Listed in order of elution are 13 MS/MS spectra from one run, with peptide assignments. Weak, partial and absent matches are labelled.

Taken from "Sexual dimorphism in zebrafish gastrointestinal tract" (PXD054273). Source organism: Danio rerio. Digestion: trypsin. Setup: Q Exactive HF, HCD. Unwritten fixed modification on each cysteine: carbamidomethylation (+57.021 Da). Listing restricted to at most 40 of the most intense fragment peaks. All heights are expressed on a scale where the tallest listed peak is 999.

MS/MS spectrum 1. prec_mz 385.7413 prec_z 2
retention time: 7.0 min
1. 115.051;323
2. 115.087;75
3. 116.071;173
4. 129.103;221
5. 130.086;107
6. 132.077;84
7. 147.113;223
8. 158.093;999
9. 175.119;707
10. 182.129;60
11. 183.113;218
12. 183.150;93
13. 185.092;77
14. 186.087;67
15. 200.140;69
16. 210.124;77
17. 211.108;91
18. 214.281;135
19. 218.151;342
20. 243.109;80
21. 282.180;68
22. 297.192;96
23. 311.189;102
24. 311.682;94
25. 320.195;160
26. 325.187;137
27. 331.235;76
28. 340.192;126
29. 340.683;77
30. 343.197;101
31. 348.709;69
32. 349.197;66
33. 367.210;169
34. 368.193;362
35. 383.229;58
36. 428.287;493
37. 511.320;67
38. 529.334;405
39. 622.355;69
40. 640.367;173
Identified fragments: y(1) +K (147.113), y(2) +A (218.151), y(3) +I (331.235), y(4) +P (428.287), y(5) +T (529.334), b(3) +LQT (343.197), y(1)-H2O (129.103), y(1)-NH3 (130.086), y(2)-H2O (200.140), y(5)-H2O (511.320), y(6)-NH3 (640.367), y(6)-H2O(2+) (320.195), b(3)-H2O (325.187), int. PIA (282.180), int. TPIA (383.229)
Rank 1: LQTPIAK - 95%
Modifications: none
Explained intensity: 38%
Neutral mass: 769.468 Da
Order taken from the database: L1-Q2

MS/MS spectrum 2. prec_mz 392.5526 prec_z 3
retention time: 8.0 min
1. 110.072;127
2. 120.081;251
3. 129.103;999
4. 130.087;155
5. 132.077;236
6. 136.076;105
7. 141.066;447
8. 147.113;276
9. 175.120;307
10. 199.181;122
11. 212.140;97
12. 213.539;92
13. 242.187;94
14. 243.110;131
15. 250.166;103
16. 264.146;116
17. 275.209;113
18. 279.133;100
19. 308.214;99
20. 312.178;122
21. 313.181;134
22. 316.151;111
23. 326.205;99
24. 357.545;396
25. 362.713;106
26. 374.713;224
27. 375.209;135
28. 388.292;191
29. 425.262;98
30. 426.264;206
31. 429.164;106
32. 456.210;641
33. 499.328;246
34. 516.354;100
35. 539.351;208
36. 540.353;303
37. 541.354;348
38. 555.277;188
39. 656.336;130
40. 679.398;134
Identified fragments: none
Rank 1: unassigned
Neutral mass: 1174.636 Da

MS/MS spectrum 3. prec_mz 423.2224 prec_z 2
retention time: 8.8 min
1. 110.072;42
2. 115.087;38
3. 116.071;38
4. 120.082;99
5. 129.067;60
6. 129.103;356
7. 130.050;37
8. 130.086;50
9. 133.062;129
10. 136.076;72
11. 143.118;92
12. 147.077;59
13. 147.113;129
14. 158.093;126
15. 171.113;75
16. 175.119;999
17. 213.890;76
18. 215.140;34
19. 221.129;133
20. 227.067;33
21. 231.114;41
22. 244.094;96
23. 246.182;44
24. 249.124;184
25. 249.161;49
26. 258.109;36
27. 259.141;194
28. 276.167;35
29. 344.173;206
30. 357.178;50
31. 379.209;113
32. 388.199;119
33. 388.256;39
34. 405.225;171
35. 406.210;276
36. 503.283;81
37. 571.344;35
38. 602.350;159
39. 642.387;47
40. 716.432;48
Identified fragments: y(1) +K (147.113), y(2) +V (246.182), y(4) +AA (388.256), y(5) +D (503.283), y(6) +V (602.350), b(2) +DQ (244.094), y(1)-H2O (129.103), y(1)-NH3 (130.086), b(2)-NH3 (227.067)
Rank 1: DQVDAAVK - 90%
Modifications: none
Explained intensity: 21%
Neutral mass: 844.430 Da
Order taken from the database: D1-Q2

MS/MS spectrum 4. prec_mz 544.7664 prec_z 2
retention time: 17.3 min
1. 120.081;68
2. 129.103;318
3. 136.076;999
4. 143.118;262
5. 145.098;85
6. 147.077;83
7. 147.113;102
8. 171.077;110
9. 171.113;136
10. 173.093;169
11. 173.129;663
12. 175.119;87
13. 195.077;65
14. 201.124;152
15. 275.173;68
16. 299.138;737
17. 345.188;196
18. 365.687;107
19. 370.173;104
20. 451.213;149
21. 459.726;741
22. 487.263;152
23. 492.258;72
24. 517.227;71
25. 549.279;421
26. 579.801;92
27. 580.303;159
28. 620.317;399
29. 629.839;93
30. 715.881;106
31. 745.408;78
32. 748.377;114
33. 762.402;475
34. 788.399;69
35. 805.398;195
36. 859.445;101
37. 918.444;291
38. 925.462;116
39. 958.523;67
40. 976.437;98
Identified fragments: y(1) +K (147.113), y(7) (762.402), y(8) +Y (925.462), y(1)-H2O (129.103), a(2) (299.138), imm. Y (136.076)
Rank 1: YYSSDNIVK - 70%
Neutral mass: 1087.518 Da

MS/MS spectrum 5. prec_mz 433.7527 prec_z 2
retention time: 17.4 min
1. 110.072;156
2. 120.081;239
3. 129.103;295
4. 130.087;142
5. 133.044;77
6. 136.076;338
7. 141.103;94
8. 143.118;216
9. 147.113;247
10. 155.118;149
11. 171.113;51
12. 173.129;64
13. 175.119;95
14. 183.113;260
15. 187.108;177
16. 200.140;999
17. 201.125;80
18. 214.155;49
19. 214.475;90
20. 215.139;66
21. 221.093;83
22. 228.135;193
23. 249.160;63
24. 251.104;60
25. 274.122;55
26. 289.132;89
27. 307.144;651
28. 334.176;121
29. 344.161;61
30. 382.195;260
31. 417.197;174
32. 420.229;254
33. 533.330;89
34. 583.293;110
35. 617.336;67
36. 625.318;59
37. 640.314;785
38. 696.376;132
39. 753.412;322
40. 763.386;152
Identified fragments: y(1) +K (147.113), y(5) (533.330), y(7) +GY (753.412), b(2) +LG (171.113), b(3) +Y (334.176), y(1)-H2O (129.103), y(1)-NH3 (130.087), a(2) (143.118), imm. Y (136.076)
Rank 1: LGYVTSVK - 55%
Neutral mass: 865.491 Da

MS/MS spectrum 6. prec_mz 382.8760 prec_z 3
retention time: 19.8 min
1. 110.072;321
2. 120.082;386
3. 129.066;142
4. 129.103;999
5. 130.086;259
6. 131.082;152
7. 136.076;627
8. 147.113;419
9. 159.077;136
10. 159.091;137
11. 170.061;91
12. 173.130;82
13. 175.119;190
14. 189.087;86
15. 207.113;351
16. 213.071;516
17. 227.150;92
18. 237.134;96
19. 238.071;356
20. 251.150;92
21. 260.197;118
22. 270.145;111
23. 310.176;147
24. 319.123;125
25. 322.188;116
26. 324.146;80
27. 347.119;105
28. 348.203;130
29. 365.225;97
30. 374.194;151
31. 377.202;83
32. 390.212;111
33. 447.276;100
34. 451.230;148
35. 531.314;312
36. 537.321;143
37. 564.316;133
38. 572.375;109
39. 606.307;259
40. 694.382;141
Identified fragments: none
Rank 1: unknown
Neutral mass: 1145.606 Da

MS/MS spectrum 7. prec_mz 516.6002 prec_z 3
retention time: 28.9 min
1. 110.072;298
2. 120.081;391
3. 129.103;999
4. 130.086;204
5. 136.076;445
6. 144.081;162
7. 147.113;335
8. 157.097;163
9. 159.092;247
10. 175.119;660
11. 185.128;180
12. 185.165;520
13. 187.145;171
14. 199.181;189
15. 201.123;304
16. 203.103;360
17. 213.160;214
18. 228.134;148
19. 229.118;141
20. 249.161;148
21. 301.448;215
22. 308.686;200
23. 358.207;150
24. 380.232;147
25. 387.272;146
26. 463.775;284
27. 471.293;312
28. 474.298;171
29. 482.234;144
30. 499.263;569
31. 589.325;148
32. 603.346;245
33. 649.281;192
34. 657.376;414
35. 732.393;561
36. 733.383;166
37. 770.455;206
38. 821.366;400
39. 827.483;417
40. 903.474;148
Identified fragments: y(1) +R (175.119), y(3) +LV (387.272), y(4) +S (474.298), y(5) +E (603.346), y(6) +E (732.393)
Rank 1: KNINCSVEESLVR - 90%
Modifications: only the fixed ones
Explained intensity: 15%
Neutral mass: 1546.779 Da
Order taken from the database: K1-V7, L11-V12

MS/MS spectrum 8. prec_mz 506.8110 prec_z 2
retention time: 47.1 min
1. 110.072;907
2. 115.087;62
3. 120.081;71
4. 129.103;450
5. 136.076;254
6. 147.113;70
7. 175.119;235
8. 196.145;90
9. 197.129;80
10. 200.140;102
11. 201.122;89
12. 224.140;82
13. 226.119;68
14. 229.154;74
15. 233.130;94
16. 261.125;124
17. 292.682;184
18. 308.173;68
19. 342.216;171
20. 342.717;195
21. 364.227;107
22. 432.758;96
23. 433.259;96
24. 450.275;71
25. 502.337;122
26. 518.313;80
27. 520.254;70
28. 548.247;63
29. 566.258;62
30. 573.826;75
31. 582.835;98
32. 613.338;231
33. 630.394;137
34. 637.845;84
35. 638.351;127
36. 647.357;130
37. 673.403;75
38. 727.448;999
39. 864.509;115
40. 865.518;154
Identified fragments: y(1) +K (147.113), y(1)-H2O (129.103), a(2) (200.140)
Rank 1: NILAIVQNK - 35%
Neutral mass: 1011.607 Da
Another precursor seems to contribute: QLKPYVEEGLHPQTIIR (4+), giving y(1) (175.119), y(4) (502.337), y(5) (630.394), y(6) (727.448), y(7) (864.509)

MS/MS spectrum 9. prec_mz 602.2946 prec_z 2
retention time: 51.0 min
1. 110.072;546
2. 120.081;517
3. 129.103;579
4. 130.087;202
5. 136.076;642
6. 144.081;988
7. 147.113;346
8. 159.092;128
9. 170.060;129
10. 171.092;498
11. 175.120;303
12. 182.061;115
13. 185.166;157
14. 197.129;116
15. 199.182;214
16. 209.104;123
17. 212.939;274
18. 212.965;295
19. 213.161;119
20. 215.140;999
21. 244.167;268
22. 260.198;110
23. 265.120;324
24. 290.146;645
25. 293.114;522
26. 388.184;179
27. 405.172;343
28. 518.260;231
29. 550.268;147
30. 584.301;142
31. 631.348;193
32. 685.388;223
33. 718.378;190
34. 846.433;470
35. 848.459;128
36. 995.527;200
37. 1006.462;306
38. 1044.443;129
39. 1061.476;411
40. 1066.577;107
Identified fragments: y(1) +K (147.113), y(2) +L (260.198), y(1)-H2O (129.103), y(1)-NH3 (130.087), imm. H (110.072), imm. F (120.081)
Rank 1: NFDHAMDLLK - 40% / WFHNETEIK - 15%
Another sequence also explains some of the peaks.
Neutral mass: 1202.575 Da

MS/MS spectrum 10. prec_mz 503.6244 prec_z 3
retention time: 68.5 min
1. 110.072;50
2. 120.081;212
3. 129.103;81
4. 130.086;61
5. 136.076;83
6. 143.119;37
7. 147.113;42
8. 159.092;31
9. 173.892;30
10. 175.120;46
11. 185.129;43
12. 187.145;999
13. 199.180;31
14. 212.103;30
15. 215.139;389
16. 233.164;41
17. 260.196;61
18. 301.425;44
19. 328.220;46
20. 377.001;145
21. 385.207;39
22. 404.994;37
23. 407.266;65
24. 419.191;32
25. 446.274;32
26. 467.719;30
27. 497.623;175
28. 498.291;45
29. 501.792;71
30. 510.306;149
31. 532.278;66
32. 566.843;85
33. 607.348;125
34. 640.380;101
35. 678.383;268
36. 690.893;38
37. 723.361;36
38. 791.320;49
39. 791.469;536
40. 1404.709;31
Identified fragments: none
Rank 1: unknown
Neutral mass: 1507.851 Da

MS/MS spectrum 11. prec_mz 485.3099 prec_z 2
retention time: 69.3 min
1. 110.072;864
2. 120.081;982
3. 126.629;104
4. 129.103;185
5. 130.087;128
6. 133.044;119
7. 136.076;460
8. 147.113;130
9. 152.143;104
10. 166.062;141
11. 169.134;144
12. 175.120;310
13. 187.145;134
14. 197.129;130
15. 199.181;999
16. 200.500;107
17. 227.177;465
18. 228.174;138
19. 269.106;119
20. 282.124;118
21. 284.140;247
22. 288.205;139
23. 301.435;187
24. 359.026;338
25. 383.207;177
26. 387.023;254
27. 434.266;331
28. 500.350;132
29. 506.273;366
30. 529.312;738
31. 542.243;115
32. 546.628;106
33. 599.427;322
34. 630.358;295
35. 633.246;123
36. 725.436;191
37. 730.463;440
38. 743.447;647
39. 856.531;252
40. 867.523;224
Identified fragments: y(1) +K (147.113), y(4) +PWV (529.312), y(5) +T (630.358), y(6) +L (743.447), y(7) +L (856.531), b(2) +LL (227.177), y(1)-H2O (129.103), y(1)-NH3 (130.087), y(6)-H2O (725.436), a(2) (199.181), int. PWV (383.207)
Rank 1: LLLTPWVK - 95%
Modifications: none
Explained intensity: 37%
Neutral mass: 968.605 Da
Order taken from the database: P5-V7

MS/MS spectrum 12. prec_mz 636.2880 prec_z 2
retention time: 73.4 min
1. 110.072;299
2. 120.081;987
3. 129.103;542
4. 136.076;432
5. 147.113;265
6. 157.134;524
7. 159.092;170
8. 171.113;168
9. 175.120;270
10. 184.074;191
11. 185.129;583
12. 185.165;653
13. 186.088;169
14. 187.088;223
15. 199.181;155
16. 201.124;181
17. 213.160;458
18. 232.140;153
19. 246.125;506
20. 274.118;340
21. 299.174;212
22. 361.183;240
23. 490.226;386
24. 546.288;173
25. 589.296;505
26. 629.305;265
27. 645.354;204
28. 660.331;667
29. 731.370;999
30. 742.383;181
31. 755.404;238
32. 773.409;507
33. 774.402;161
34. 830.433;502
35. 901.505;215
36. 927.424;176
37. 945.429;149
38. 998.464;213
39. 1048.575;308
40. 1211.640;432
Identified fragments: y(1) +R (175.120), y(7) (927.424), y(8) +A (998.464), b(3) +MAA (274.118), a(3) (246.125), imm. Y (136.076)
Rank 1: MAAAVCQYAMR - 40%
Neutral mass: 1270.561 Da

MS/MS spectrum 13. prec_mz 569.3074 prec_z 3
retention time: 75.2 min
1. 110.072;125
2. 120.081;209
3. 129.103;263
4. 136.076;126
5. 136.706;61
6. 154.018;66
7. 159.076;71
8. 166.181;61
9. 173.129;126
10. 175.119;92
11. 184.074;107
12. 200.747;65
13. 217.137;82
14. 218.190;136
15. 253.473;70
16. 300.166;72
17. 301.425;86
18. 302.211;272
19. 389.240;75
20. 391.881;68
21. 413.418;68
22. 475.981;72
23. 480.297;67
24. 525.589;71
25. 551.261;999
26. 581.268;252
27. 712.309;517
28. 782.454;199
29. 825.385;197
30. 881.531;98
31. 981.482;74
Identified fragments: y(1) +R (175.119), y(4) +ENY (581.268), y(5) +M (712.309), y(6) +L (825.385), y(8) +GV (981.482), b(7) (782.454), b(8) +V (881.531), a(2) (173.129), imm. Y (136.076)
Rank 1: SIKPWLGVLMENYR - 90%
Modifications: none
Explained intensity: 35%
Neutral mass: 1704.900 Da
Order taken from the database: S1-L6, E11-Y13